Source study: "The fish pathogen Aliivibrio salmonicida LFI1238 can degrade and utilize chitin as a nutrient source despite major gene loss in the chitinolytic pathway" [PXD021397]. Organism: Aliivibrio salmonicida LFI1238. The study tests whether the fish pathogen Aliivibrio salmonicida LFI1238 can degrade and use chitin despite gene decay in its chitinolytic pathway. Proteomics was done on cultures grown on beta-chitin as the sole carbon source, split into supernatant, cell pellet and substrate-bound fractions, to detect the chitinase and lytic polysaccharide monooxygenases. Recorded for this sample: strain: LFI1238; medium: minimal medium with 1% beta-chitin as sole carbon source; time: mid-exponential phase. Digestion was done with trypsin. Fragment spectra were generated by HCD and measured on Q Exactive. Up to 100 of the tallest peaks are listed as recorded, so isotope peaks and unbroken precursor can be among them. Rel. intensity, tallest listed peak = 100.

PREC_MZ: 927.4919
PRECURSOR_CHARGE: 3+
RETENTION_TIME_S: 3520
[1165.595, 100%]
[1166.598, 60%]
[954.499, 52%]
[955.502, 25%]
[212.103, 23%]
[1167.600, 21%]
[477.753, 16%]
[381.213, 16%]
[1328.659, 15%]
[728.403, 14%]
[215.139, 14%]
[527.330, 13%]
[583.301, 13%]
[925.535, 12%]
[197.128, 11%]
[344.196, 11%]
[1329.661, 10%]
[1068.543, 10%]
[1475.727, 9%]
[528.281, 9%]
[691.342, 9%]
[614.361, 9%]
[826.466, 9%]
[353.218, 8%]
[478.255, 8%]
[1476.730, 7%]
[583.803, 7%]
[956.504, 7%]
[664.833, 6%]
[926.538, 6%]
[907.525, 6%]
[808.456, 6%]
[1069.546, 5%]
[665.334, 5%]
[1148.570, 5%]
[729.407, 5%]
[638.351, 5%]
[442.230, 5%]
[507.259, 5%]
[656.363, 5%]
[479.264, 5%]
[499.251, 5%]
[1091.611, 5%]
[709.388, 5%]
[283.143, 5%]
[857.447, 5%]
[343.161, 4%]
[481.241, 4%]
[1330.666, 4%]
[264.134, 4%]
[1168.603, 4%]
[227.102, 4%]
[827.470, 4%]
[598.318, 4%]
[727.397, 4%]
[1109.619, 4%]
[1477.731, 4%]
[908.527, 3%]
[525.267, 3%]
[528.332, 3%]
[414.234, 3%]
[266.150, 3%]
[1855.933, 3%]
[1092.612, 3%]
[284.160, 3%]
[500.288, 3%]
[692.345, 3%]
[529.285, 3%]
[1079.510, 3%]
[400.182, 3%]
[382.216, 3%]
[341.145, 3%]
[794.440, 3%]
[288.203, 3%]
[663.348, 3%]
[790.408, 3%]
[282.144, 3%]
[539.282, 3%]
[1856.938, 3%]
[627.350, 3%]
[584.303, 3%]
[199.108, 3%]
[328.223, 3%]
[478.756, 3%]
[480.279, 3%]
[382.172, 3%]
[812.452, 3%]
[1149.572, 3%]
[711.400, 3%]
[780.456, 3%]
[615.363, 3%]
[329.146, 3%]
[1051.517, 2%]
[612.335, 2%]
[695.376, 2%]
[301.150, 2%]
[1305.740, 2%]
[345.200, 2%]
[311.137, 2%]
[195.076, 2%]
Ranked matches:
1) TLIGN[Deamidated]GVAVVPSPVFYPNPENSPAALR, probable
Modified residues: deamidation on N5; Elemental formula: C127H198N32O38; Precursor error: -0.2 ppm; Share of listed intensity explained: 91%; Observed mass: 2779.454 Da; Order taken from the database: T1-L2, G4-V7, P11-S12, P13-V14, P23-A25, L26-R27
Annotated peaks: 197.128 b2-H2O; 199.108 PE-CO internal; 212.103 PN internal; 215.139 b2; 227.102 PE internal; 264.134 PSP-H2O internal; 266.150 VPS-H2O internal; 282.144 PSP internal; 283.143 FY-CO internal; 284.160 VPS internal; 288.203 y2; 311.137 FY internal; 328.223 b3; 329.146 GN[Deamidated]GV internal; 341.145 NPE internal; 343.161 IGN[Deamidated]G internal; 344.196 PVF internal; 345.200 PVF internal iso1; 353.218 PAAL internal; 381.213 VPSP internal; 382.216 VPSP internal iso1; 477.753 y9^2; 478.255 y9^2 iso1; 478.756 y9^2 iso2; 507.259 PVFY internal; 527.330 y5; 528.281 PSPVF internal; 528.332 y5 iso1; 529.285 PSPVF internal iso1; 539.282 b6-H2O; 583.301 y11^2; 583.803 y11^2 iso1; 584.303 y11^2 iso2; 614.361 y6; 615.363 y6 iso1; 638.351 b7-H2O; 656.363 b7; 664.833 y12^2; 665.334 y12^2 iso1; 691.342 PSPVFY internal; 692.345 PSPVFY internal iso1; 709.388 b8-H2O; 727.397 b8; 728.403 y7; 729.407 y7 iso1; 808.456 b9-H2O; 826.466 b9; 827.470 b9 iso1; 857.447 y8; 907.525 b10-H2O; 908.527 b10-H2O iso1; 925.535 b10; 926.538 b10 iso1; 954.499 y9; 955.502 y9 iso1; 956.504 y9 iso2; 1051.517 y10-NH3; 1068.543 y10; 1069.546 y10 iso1; 1091.611 b12-H2O; 1092.612 b12-H2O iso1; 1109.619 b12; 1148.570 y11-NH3; 1149.572 y11-NH3 iso1; 1165.595 y11; 1166.598 y11 iso1; 1167.600 y11 iso2; 1168.603 y11 iso3; 1305.740 b14; 1328.659 y12; 1329.661 y12 iso1; 1330.666 y12 iso2; 1475.727 y13; 1476.730 y13 iso1; 1477.731 y13 iso2; 1855.933 y17; 1856.938 y17 iso1